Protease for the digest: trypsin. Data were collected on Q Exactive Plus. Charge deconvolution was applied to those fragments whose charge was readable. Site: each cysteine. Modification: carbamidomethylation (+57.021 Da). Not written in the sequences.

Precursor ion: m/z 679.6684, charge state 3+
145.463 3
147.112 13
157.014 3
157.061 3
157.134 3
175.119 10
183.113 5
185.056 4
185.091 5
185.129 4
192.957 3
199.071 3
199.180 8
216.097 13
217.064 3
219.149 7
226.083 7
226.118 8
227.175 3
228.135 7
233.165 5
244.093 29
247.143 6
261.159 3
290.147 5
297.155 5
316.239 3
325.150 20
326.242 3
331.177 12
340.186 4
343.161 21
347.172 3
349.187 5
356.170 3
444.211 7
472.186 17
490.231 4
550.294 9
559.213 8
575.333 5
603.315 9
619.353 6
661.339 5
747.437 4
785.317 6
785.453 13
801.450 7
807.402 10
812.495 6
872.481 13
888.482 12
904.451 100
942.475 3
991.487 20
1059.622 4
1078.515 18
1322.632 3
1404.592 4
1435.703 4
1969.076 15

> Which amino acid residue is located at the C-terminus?
Residue: arginine (R).

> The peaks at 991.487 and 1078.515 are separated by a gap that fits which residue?
It works out to 87.028, which fits serine (S) (residue mass 87.032).

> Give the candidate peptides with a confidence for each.
NEVFLLNESSPQEFIDR
Probability correct: 99%
Runners-up: nothing close

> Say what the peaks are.
904.451 -> y7; 244.093 -> b2; 343.161 -> b3; 325.150 -> b3-H2O; 991.487 -> y8; 1078.515 -> y9; 216.097 -> a2; 175.119 -> y1; 807.402 -> y6; 603.315 -> b5; 550.294 -> y4; 199.180 -> int(LL-CO); 226.118 -> int(PQ); 444.211 -> y7-NH3^2; 228.135 -> int(LN); 219.149 -> int(VF-CO); 226.083 -> b2-H2O; 247.143 -> int(VF); 661.339 -> y5-H2O; 290.147 -> y2; 185.091 -> int(SP); 233.165 -> int(FL-CO); 490.231 -> b4; 261.159 -> int(FL); 227.175 -> int(LL)

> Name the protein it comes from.
Redoxin domain protein (Fjoh_4145, A5FCB6), residues 103 to 119.

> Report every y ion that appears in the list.
y1, y2, y4, y6, y7, y8 and y9.